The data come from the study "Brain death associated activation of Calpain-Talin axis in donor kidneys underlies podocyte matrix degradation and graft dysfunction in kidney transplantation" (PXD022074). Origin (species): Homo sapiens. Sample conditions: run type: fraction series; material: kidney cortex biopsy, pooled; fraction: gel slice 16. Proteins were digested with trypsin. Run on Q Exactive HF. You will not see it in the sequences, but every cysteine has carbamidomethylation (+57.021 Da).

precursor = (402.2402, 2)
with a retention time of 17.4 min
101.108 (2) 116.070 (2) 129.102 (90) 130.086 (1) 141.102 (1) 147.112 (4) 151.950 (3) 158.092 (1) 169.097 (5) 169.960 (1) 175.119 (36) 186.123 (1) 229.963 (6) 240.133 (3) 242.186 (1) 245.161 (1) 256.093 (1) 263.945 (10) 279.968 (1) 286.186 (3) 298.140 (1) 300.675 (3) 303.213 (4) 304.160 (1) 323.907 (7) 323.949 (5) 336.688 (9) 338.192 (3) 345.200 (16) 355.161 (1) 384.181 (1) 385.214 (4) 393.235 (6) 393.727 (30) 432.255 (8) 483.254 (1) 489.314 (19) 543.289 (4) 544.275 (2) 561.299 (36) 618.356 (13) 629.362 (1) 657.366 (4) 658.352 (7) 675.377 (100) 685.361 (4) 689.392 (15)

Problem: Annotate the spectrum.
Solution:
ion	m/z
y1	175.119
y2	303.213
y4	489.314
y4^2	245.161
y5	618.356
y6	675.377
y6^2	338.192
b2	186.123
b6	629.362
y1-NH3	158.092
y2-NH3	286.186
y5-H2O^2	300.675
y6-H2O	657.366
y6-NH3	658.352
b2-NH3	169.097
b3-NH3	298.140
b5-H2O	483.254
a1	101.108
precursor-H2O^2	393.235
precursor-NH3^2	393.727

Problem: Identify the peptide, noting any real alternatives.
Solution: KGESVKR, probability 99%

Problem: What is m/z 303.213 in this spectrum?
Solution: mz=303.213; ion=y2; description=the last 2 residues (KR), charge 1+

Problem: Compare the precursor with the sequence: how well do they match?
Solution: m/z calculated: 402.2403. Resulting error: -0.3 ppm.

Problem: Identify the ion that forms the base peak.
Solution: The ion y6 accounts for m/z 675.377: the last 6 residues (GESVKR), charge 1+.